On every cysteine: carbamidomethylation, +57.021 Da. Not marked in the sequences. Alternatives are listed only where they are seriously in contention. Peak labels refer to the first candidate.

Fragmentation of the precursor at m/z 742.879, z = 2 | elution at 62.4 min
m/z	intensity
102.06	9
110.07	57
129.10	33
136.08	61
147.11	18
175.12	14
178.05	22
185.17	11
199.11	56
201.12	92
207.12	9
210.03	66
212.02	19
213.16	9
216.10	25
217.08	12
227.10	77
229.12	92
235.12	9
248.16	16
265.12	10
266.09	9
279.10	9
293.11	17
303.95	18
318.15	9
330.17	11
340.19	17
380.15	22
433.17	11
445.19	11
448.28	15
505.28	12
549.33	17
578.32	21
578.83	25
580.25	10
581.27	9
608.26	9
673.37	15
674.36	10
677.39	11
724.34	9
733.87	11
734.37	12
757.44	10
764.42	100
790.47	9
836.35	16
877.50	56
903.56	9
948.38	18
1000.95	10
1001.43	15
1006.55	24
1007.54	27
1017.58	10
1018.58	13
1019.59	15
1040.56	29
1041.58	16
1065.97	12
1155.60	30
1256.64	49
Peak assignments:
E immonium: 102.06
y(1)-H2O: 129.10
Y immonium: 136.08
y(1): 147.11
a(2): 201.12
int. SQ: 216.10
int. TD: 217.08
b(2): 229.12
y(2): 248.16
int. DY: 279.10
b(3): 330.17
int. TDY: 380.15
b(4): 445.19
y(4): 448.28
y(5): 549.33
b(5): 608.26
y(6): 677.39
precursor-H2O 2+: 733.87
precursor-NH3 2+: 734.37
y(7): 764.42
y(8): 877.50
y(9): 1040.56
y(10): 1155.60
y(11): 1256.64
Rank 1: VETDYISQTSLTK
ID confidence: 99%
Close rivals: none found
Source protein: Macrophage-expressed gene 1 protein (Mpeg1, A1L314) | Organism: Mus musculus | Observed mass: 1483.743 Da | Order not fixed by the main ion series: V1-E2, S10-L11

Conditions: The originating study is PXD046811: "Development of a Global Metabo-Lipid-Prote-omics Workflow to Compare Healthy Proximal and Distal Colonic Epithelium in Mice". The sample was sourced from Mus musculus. Recorded for this sample: genotype: wild type; health: healthy. For digestion, trypsin was used. MS instrument: Q Exactive HF-X | fragmentation: HCD.